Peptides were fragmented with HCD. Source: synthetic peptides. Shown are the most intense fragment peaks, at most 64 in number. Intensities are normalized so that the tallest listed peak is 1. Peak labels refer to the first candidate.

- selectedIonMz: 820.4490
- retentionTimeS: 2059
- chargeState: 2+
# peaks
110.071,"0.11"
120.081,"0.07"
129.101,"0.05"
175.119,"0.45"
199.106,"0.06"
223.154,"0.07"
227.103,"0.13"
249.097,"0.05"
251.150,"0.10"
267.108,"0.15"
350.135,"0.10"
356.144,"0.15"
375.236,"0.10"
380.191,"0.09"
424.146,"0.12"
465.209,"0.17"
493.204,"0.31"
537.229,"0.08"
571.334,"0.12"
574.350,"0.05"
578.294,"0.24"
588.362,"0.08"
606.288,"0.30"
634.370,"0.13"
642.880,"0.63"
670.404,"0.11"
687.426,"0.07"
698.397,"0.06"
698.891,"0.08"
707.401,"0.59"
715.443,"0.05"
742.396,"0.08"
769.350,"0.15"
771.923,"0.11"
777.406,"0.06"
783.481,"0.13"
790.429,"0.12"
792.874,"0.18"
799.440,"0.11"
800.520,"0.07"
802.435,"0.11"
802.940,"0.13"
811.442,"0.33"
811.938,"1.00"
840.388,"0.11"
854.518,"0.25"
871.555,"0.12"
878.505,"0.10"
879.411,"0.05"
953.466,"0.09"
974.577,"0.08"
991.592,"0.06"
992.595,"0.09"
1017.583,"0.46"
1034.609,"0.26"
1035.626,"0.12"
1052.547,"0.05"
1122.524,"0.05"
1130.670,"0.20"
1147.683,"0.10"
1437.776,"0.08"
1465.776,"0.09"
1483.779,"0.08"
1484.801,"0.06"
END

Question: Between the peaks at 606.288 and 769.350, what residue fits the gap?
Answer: Delta = 163.062; match: tyrosine (Y) (residue mass 163.063).

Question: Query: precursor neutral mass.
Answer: That works out to 1638.883 Da: (m/z − 1.00728) × 2.

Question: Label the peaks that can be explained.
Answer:
- 811.938: precursor-NH3++
- 642.880: y11++
- 707.401: y12++
- 1017.583: y9-NH3
- 175.119: y1
- 811.442: precursor-H2O++
- 493.204: b4
- 606.288: b5
- 1034.609: y9
- 854.518: y8-NH3
- 578.294: a5
- 1130.670: y10-NH3
- 465.209: a4
- 356.144: b3
- 267.108: int. EH
- 769.350: b6
- 783.481: y7-NH3
- 634.370: y11-NH3++
- 227.103: b2
- 871.555: y8
- 571.334: y5-NH3
- 670.404: y6-NH3
- 840.388: b7
- 110.071: imm(H)
- 771.923: y13++
- 375.236: y3
- 1147.683: y10
- 251.150: int. HL
- 380.191: int. EHL
- 953.466: b8
- 1465.776: b13
- 588.362: y5
- 698.891: y12-NH3++
- 1437.776: a13
- 223.154: int. HL-CO
- 687.426: y6
- 199.106: a2
- 698.397: y12-H2O++
- 1052.547: b9
- 574.350: y10++
- 249.097: int. EH-H2O

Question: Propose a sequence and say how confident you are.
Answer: PEEHLYALVGRSLR (0.99)

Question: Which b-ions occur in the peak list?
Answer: b2, b3, b4, b5, b6, b7, b8, b9 and b13.

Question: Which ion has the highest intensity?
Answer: m/z 811.938 is precursor-NH3++: the whole peptide after loss of ammonia.

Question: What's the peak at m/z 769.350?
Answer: Peak m/z 769.350 -> b6: the first 6 residues (PEEHLY), charge 1+.

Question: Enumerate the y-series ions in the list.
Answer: y1, y3, y5, y6, y8, y9, y10, y11, y12 and y13.